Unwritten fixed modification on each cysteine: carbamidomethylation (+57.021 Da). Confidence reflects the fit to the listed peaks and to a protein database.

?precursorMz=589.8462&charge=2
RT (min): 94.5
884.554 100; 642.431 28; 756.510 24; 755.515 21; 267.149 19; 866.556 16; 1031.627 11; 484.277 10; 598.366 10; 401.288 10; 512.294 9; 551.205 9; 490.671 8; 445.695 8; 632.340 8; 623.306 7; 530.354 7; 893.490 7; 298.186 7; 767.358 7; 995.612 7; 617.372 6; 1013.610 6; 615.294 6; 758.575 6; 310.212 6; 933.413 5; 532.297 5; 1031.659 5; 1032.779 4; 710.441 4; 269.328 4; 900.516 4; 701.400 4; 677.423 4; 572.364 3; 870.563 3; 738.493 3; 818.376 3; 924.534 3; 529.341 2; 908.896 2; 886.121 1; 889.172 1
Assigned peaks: y(3) +LLR 401.29; y(4) +Q 529.34; y(5) +I 642.43; y(6) +L 755.52; y(7) +E 884.55; y(8) +F 1031.63; y(6)-NH3 738.49; y(7)-H2O 866.56; y(8)-H2O 1013.61; b(5)-H2O 632.34; a(2) 267.15; internal ELIQ 484.28
First choice: FFELIQLLR (probable)
Mods: none; Molecular formula: C58H91N13O13; Calculated mass: 1177.6859 Da; Error: -6.9 ppm; Intensity explained: 55%; Bond coverage: 6 of 8; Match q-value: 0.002; Source protein: Vitellogenin-1-like (LOC116055247, A0A8D0DBR7); Protein positions: 333-341

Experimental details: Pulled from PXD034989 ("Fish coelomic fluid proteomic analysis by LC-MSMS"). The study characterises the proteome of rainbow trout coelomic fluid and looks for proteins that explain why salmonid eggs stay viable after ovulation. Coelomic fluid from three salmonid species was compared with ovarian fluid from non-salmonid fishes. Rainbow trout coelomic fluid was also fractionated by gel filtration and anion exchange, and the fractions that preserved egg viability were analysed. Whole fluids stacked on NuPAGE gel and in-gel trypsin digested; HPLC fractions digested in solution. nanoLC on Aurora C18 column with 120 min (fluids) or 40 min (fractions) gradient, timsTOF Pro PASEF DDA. enzyme=trypsin. Instrument used: timsTOF Pro.